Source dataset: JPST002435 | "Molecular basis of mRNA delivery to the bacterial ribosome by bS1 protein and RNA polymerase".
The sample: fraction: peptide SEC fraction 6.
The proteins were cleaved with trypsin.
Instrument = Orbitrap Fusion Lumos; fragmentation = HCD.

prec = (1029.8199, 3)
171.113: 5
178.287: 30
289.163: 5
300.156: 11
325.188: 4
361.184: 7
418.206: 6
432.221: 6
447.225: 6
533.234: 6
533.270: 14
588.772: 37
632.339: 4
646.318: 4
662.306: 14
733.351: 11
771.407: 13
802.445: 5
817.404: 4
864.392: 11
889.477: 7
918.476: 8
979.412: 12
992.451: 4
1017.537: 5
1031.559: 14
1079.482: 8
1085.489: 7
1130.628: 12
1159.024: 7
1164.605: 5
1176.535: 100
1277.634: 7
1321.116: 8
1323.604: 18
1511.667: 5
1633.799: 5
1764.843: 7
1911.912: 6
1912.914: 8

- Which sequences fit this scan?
  GLEFPQVFIVGMEEGMFPSQMSLDEGGR (99%)

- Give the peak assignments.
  {"b2+": 171.113, "y3+": 289.163, "b3+": 300.156, "internal PQV": 325.188, "y4+": 418.206, "b4+": 447.225, "y5+": 533.234, "y11++": 588.772, "y6+": 646.318, "y12++": 662.306, "y7+": 733.351, "b7+": 771.407, "y8+": 864.392, "b8+": 918.476, "y18++": 979.412, "y9+": 992.451, "b9+": 1031.559, "y10+": 1079.482, "y20++": 1085.489, "b10+": 1130.628, "y21++": 1159.024, "y11+": 1176.535, "y24++": 1321.116, "y12+": 1323.604, "y14+": 1511.667, "b15+": 1633.799, "b16+": 1764.843, "b17+": 1911.912, "b17+ 13C": 1912.914}

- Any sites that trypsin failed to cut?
  Count: 0.

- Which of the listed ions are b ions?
  b2, b3, b4, b7, b8, b9, b10, b15, b16 and b17.

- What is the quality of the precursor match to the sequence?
  We calculate m/z 1029.8135, so the error is +6.2 ppm.

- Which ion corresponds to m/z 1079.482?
  The signal at m/z 1079.482 is annotated y10+: the last 10 residues (SQMSLDEGGR), charge 1+.